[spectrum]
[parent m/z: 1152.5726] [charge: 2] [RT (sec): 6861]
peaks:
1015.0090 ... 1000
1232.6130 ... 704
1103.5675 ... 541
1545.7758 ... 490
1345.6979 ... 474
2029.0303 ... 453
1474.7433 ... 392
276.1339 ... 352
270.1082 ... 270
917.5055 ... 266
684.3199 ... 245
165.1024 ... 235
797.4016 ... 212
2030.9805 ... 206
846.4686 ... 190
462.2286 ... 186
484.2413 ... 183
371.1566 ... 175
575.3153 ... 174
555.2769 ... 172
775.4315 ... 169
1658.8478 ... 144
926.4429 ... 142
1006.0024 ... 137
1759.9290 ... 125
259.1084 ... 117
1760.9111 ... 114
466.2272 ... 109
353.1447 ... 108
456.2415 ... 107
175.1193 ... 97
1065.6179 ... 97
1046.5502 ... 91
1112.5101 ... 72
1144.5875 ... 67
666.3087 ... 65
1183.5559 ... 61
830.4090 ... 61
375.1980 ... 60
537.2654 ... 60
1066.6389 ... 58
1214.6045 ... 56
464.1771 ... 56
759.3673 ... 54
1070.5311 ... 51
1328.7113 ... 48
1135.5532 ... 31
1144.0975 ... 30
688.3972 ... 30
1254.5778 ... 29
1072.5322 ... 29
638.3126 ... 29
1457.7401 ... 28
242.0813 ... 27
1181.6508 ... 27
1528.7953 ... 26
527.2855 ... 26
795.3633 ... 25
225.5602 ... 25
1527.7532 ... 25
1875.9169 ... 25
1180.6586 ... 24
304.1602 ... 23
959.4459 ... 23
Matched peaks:
y1	175.1193
b2-NH3	259.1084
PGD internal	270.1082
b2	276.1339
y2	304.1602
PGDT internal	371.1566
y3	375.1980
y4	462.2286
PGDTL internal	484.2413
PGDTLA internal	555.2769
y5	575.3153
y6	688.3972
b7	759.3673
y7	775.4315
b8	830.4090
y8	846.4686
y9	917.5055
b9	959.4459
y20-H2O++	1006.0024
y20++	1015.0090
y10	1046.5502
y21-NH3++	1070.5311
b10	1072.5322
y11	1103.5675
b11-H2O	1183.5559
y12-H2O	1214.6045
y12	1232.6130
y13	1345.6979
y14	1474.7433
y15-H2O	1527.7532
y15	1545.7758
y16	1658.8478
y20	2029.0303
Peptide call: FQPGDTLAEIEGEAASILSAER [almost certain, 99%]
Precursor mass error: +1.1 ppm
Intensity explained: 75%
Cleavages seen: 17 of 21
Protein's organism: Paracoccus denitrificans
Measured neutral mass: 2303.131 Da
Stretches of unproven order: F1-Q2, P3-T6

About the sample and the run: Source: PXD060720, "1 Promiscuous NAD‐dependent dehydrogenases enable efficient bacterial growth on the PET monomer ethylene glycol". Sample species: Paracoccus denitrificans SD1. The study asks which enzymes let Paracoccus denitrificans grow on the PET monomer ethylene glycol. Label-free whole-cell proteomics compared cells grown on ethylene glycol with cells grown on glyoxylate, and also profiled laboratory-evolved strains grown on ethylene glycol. Conditions of this sample: material: cells. Enzyme: trypsin. These are HCD spectra acquired on Orbitrap Exploris 480.